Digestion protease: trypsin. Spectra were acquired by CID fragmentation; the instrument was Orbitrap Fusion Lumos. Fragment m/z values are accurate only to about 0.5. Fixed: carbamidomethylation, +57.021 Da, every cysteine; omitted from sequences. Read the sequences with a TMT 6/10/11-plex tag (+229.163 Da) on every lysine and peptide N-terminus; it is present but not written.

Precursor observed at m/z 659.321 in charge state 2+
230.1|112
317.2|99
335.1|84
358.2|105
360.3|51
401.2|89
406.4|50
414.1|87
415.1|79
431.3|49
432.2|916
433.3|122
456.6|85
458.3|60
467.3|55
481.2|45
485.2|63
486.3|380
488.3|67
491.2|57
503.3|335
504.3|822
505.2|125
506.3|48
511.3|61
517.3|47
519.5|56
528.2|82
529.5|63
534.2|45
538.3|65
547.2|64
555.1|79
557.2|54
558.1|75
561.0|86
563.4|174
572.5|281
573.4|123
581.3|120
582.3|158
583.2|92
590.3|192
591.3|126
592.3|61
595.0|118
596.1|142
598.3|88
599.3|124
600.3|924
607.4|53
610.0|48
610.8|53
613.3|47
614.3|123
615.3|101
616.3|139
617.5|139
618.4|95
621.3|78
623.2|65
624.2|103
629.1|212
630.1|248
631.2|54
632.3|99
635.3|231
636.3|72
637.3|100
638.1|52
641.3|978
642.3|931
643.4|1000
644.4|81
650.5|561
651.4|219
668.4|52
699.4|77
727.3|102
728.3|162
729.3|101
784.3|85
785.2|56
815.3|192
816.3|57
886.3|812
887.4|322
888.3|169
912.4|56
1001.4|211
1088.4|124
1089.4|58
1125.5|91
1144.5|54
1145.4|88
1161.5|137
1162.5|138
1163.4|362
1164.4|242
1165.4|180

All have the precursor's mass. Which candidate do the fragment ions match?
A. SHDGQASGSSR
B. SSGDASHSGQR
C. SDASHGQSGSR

Answer: C
Matched b and y ions per candidate: 8 for A, 4 for B and 16 for C.

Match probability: 0.99
Identified fragments:
317.2 b1
414.1 b2-H2O
432.2 b2
433.3 b2 isotope
485.2 b3-H2O
503.3 b3
517.3 y5-NH3
534.2 y5
590.3 b4
591.3 y6
592.3 y6 isotope
650.5 p-H2O 2+
699.4 a5
727.3 b5
728.3 y7
784.3 b6
815.3 y8
816.3 y8 isotope
886.3 y9
887.4 y9 isotope
912.4 b7
1001.4 y10
1125.5 b10-H2O